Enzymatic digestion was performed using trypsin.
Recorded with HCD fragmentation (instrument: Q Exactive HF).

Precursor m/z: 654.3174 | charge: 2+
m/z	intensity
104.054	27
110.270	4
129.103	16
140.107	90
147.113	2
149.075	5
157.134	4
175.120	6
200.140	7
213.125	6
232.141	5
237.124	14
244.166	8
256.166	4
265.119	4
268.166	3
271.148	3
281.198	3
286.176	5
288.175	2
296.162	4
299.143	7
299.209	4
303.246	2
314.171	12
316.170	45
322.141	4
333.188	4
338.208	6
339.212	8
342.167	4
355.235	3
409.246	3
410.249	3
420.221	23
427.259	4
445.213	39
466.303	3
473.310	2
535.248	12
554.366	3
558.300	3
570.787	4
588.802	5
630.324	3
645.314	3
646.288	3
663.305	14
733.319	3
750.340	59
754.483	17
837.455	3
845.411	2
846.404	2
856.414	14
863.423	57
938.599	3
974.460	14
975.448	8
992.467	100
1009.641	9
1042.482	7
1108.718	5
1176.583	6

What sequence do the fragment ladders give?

The neutral mass is 1306.620 Da for the 2+ precursor at m/z 654.3174.

Reading the y ions from the C-terminus, with water plus a proton (19.018) as the start:
y1 175.120: +156.102 = R
y2 232.141: +57.021 = G
y3 333.188: +101.047 = T
y4 420.221: +87.033 = S
y5 535.248: +115.027 = D
y6 663.305: +128.057 = Q
y7 750.340: +87.035 = S
y8 863.423: +113.083 = L/I
y9 992.467: +129.044 = E
y 1176.583: +184.116 = possibly A + L/I
From: last y ion; to: whole peptide (MH+); difference: 131.04 = M

b ions, from the N-terminus, starting at a proton (1.007):
b 316.170: +315.163 = a gap that this step does not resolve
b 445.213: +129.043 = E
b 558.300: +113.087 = L/I
b 975.448: +417.148 = a gap that this step does not resolve
Last b ion to MH+ minus water: 314.17 = possibly K + W

Sequence with mass gaps: M(184.116 Da)ELSQDSTGR. Leu and Ile weigh the same, so both are written L.

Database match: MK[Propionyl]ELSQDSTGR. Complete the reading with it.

184.116 Da is K[Propionyl], whose residues add up to 184.121.
Whole peptide: calculated 1306.619 Da, measured 1306.620.

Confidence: 90%
Assignments: 104.054 (imm M), 175.120 (y1), 232.141 (y2), 286.176 (K[Propionyl]E-CO internal), 288.175 (a2), 296.162 (K[Propionyl]E-H2O internal), 299.143 (b2-NH3), 314.171 (K[Propionyl]E internal), 316.170 (b2), 333.188 (y3), 409.246 (K[Propionyl]EL-H2O internal), 420.221 (y4), 427.259 (K[Propionyl]EL internal), 445.213 (b3), 535.248 (y5), 558.300 (b4), 588.802 (y10(2+)), 645.314 (precursor-H2O(2+)), 663.305 (y6), 733.319 (y7-NH3), 750.340 (y7), 845.411 (y8-H2O), 846.404 (y8-NH3), 863.423 (y8), 974.460 (y9-H2O), 975.448 (b8), 992.467 (y9), 1176.583 (y10)